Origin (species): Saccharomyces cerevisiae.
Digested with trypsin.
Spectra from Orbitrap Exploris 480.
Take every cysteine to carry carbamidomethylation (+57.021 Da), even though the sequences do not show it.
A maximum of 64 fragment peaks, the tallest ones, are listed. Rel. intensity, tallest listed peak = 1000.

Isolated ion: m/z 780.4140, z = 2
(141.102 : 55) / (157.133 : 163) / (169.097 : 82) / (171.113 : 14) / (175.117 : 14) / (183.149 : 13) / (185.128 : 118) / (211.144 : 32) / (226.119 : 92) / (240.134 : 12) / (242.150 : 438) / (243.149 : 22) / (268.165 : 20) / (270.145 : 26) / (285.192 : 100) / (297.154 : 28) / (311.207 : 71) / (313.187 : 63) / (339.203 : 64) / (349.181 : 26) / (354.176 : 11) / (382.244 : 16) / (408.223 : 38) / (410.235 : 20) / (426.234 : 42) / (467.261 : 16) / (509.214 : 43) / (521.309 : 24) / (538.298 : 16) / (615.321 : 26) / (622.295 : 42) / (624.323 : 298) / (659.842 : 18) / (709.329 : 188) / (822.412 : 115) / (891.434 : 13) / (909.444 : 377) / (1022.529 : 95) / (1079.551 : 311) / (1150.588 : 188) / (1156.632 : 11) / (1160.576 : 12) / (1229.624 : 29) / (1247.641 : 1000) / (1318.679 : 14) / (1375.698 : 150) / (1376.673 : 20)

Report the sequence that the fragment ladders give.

Precursor m/z 780.4140 at 2+ works out to 1558.813 Da neutral mass.

y series, read from the C-terminus, starting from water plus a proton (19.018):
y1 175.117: +156.099 = R
y3 349.181: +174.064 = maybe S + S
y4 509.214: +160.033 = C(+57.02)
y5 622.295: +113.081 = L/I
y6 709.329: +87.034 = S
y7 822.412: +113.083 = L/I
y8 909.444: +87.032 = S
y9 1022.529: +113.085 = L/I
y10 1079.551: +57.022 = G
y11 1150.588: +71.037 = A
y12 1247.641: +97.053 = P
y13 1318.679: +71.038 = A
y14 1375.698: +57.019 = G
Whole peptide (MH+) minus the last y ion: 184.12 = possibly A + L/I

Beginning at a proton (1.007), read the b ions from the N-terminus:
b2 185.128: +184.121 = possibly A + L/I
b3 242.150: +57.022 = G
b4 313.187: +71.037 = A
b5 410.235: +97.048 = P
b? 538.298: +128.063 = possibly Q, or A + G

So far the sequence reads [184.121 Da]GAPAGLSLSLC[174.064 Da]R, with masses in place of the unread parts. L = Leu or Ile.

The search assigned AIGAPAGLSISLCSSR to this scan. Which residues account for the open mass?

AI accounts for the 184.121 gap (calc. 184.121).
SS accounts for the 174.064 gap (calc. 174.064).
Peptide mass: 1558.814 Da (calculated).

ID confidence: 99%
Peak annotations: 141.102 [internal AP-CO]; 157.133 [a2]; 169.097 [internal AP]; 171.113 [internal IG]; 175.117 [y1]; 185.128 [b2]; 226.119 [internal GAP]; 240.134 [internal APA]; 242.150 [b3]; 285.192 [a4]; 297.154 [internal GAPA]; 313.187 [b4]; 339.203 [internal IGAP]; 349.181 [y3]; 382.244 [a5]; 410.235 [b5]; 426.234 [internal PAGLS]; 509.214 [y4]; 538.298 [b7]; 615.321 [y12-H2O 2+]; 622.295 [y5]; 624.323 [y12 2+]; 659.842 [y13 2+]; 709.329 [y6]; 822.412 [y7]; 891.434 [y8-H2O]; 909.444 [y8]; 1022.529 [y9]; 1079.551 [y10]; 1150.588 [y11]; 1229.624 [y12-H2O]; 1247.641 [y12]; 1318.679 [y13]; 1375.698 [y14]